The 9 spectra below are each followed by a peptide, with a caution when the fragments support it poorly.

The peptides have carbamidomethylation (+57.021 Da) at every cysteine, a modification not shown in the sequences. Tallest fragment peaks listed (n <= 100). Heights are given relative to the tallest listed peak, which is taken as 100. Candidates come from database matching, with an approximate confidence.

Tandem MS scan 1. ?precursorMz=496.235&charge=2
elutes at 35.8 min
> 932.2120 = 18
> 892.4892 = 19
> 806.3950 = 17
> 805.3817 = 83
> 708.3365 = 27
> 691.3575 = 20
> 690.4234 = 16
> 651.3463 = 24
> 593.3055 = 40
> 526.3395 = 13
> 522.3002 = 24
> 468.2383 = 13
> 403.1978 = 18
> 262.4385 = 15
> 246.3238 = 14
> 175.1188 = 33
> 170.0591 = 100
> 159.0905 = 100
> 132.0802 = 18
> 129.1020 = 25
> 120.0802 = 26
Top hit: no peptide assigned

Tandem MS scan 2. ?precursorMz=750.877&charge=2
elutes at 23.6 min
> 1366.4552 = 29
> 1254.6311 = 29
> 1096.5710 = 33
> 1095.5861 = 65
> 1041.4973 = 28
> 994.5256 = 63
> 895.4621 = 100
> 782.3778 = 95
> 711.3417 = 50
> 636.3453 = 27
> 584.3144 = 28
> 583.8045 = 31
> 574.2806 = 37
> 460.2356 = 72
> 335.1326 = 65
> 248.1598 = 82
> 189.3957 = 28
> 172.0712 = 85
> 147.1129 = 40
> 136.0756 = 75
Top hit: not identified

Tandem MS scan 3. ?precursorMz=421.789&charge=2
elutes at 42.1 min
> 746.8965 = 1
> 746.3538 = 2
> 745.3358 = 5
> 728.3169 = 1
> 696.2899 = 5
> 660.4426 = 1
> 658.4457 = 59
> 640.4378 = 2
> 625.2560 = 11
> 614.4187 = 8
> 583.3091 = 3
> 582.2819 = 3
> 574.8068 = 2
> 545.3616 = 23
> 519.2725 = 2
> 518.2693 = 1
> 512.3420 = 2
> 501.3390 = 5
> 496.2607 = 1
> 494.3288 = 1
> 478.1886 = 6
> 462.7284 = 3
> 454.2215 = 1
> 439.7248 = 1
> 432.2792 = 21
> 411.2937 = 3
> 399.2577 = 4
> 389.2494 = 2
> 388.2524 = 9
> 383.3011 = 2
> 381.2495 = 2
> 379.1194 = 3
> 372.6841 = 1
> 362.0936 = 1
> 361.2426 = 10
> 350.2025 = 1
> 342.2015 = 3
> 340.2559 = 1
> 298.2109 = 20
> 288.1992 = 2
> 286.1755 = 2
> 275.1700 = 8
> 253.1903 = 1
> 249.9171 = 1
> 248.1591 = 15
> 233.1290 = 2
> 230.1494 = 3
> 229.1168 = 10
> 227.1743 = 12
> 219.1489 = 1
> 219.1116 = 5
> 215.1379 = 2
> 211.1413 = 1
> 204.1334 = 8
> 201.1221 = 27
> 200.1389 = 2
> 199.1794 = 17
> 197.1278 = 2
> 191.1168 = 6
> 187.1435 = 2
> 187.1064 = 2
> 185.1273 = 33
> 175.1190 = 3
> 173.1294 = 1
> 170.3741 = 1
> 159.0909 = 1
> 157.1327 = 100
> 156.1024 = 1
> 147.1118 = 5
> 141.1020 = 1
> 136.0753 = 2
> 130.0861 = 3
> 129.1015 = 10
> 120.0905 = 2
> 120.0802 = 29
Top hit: AILIALTK
Assignment confidence: 0.90
Modifications: none
Calculated mass: 841.5637 Da
Explained intensity: 63%
Taxon: Caenorhabditis elegans
Stretches of unproven order: A1-I2
Marked peaks: 147.1118 y1, 248.1591 y2, 361.2426 y3, 432.2792 y4, 545.3616 y5, 658.4457 y6, 185.1273 b2, 298.2109 b3, 411.2937 b4, 129.1015 y1-H2O, 130.0861 y1-NH3, 230.1494 y2-H2O, 640.4378 y6-H2O, 157.1327 a2, 383.3011 a4, 187.1435 internal-LT-CO, 197.1278 internal-LT-H2O, 199.1794 internal-IL-CO, 215.1379 internal-LT, 227.1743 internal-IL, 286.1755 internal-ALT, 340.2559 internal-ILI, 399.2577 internal-IALT

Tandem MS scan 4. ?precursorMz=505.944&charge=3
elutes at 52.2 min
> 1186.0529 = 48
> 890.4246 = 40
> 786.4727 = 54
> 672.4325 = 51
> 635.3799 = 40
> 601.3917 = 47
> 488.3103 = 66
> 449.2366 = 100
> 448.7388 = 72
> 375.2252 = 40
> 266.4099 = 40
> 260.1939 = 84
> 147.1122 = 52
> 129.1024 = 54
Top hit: EKNNMLNALLDIK
Assignment confidence: 0.99
Modifications: none
Calculated mass: 1514.8127 Da
Explained intensity: 57%
Taxon: Caenorhabditis elegans
Stretches of unproven order: E1-L6
Marked peaks: 147.1122 y1, 260.1939 y2, 375.2252 y3, 488.3103 y4, 601.3917 y5, 672.4325 y6, 786.4727 y7, 129.1024 y1-H2O

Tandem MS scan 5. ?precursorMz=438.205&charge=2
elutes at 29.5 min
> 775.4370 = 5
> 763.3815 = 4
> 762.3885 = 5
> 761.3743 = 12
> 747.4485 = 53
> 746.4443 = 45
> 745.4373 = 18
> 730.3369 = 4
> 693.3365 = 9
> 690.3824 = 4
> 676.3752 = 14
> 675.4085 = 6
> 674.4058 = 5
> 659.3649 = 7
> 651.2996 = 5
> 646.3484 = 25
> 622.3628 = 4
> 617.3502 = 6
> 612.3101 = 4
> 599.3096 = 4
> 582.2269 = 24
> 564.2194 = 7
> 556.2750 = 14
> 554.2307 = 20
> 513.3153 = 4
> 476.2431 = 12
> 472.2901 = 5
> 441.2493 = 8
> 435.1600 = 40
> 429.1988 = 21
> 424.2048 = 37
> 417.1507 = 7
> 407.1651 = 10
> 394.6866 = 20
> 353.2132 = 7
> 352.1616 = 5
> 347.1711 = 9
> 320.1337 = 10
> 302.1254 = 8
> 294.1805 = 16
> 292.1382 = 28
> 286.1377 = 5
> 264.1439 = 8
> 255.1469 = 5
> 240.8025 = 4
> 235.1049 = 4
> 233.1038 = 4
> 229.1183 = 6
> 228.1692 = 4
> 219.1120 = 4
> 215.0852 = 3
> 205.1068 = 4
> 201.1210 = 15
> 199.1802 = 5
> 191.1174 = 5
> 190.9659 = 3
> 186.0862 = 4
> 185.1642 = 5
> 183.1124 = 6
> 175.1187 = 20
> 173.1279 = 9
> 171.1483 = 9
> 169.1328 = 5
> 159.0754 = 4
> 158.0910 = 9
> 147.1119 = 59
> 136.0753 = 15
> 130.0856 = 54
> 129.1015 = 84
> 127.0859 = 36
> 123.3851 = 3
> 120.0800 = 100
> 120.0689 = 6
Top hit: unassigned

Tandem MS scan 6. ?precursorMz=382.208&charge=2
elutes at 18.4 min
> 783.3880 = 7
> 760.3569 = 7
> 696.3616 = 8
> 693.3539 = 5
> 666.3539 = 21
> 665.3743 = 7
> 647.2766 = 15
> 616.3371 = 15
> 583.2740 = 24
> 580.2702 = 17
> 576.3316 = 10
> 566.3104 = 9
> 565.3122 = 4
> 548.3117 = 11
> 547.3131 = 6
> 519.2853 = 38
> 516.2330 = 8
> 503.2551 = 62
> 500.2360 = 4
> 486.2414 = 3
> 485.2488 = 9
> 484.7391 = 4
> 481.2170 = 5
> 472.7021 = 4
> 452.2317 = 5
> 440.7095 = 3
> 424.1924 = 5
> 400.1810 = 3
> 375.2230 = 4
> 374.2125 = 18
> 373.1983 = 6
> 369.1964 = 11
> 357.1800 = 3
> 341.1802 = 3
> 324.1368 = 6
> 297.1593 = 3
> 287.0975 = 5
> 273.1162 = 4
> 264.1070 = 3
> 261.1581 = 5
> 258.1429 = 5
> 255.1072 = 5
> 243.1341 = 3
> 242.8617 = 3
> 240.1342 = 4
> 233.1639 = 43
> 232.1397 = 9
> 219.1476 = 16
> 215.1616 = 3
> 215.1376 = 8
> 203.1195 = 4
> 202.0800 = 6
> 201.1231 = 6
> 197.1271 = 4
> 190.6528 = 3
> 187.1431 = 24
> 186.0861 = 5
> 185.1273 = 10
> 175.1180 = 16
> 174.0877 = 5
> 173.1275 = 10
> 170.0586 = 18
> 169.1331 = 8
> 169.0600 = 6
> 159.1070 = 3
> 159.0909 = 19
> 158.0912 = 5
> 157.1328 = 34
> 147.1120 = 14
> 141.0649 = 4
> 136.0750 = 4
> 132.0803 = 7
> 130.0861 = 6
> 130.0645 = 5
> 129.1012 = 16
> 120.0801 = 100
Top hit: none found

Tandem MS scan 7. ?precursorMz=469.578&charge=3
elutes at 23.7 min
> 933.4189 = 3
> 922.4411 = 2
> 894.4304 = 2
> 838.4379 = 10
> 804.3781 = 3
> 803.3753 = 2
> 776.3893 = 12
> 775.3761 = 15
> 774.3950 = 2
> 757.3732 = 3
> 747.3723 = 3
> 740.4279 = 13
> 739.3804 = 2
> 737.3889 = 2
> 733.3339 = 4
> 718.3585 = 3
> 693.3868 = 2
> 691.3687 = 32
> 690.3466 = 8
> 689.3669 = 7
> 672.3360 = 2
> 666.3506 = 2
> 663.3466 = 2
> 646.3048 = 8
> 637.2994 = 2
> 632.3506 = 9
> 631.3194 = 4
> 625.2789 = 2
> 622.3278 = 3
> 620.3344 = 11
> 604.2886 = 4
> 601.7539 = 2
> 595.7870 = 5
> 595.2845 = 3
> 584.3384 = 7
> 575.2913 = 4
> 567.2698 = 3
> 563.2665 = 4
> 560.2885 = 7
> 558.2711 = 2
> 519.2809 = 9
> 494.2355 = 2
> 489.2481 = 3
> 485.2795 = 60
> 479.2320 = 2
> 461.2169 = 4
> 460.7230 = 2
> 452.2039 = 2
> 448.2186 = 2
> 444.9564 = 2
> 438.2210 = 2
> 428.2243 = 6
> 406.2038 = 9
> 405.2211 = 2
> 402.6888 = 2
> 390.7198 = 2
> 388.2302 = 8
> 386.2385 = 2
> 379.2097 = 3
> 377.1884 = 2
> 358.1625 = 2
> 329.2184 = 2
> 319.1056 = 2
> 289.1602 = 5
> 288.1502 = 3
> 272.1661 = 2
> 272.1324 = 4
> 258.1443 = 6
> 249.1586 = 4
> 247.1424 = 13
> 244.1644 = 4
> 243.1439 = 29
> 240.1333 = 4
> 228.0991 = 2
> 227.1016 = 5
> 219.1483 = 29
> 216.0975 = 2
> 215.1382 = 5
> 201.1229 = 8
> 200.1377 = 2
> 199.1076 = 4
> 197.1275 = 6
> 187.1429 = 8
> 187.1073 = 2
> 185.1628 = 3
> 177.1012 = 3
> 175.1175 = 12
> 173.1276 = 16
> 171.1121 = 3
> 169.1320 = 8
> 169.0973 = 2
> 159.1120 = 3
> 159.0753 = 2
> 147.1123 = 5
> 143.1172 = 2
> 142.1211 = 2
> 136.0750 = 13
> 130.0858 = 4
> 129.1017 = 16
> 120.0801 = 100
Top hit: no confident match

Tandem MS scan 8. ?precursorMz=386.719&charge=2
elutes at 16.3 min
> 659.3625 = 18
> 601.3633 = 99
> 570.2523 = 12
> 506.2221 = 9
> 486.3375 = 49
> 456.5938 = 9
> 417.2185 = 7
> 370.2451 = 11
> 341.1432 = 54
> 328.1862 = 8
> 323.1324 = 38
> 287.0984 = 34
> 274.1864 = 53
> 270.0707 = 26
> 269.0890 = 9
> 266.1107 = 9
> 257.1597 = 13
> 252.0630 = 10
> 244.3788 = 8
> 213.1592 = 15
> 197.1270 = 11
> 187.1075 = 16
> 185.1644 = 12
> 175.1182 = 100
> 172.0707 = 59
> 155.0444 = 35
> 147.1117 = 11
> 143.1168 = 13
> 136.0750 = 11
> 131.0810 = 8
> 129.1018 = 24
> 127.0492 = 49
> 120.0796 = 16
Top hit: GNDVIVR
Assignment confidence: 0.45
Other possibilities: something else (confidence 0.55)
Marked peaks: 175.1182 y1, 274.1864 y2, 486.3375 y4, 601.3633 y5, 172.0707 b2, 287.0984 b3, 257.1597 y2-NH3, 370.2451 y3-NH3, 155.0444 b2-NH3, 269.0890 b3-H2O, 270.0707 b3-NH3, 185.1644 internal-VI-CO, 213.1592 internal-VI, 328.1862 internal-DVI

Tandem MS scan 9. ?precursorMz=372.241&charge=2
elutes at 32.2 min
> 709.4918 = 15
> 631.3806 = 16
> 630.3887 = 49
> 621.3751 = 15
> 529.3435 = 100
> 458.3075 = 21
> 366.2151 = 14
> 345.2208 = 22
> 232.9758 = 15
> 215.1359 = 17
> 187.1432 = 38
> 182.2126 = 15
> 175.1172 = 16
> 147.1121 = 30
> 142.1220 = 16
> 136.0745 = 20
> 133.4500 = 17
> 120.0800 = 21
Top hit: LTALGLR
Assignment confidence: 0.95
Modifications: none
Calculated mass: 742.4701 Da
Explained intensity: 58%
Taxon: Caenorhabditis elegans
Stretches of unproven order: G5-L6
Marked peaks: 175.1172 y1, 345.2208 y3, 458.3075 y4, 529.3435 y5, 630.3887 y6, 215.1359 b2, 187.1432 a2

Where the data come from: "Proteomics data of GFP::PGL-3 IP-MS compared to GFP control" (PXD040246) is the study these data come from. Sample species: Caenorhabditis elegans. Recorded for this sample: material: embryos; treatment: heat stress (26 °C); extract: GFP-Trap immunoprecipitation. Digest: trypsin. MS instrument: Orbitrap Exploris 480 | fragmentation: HCD.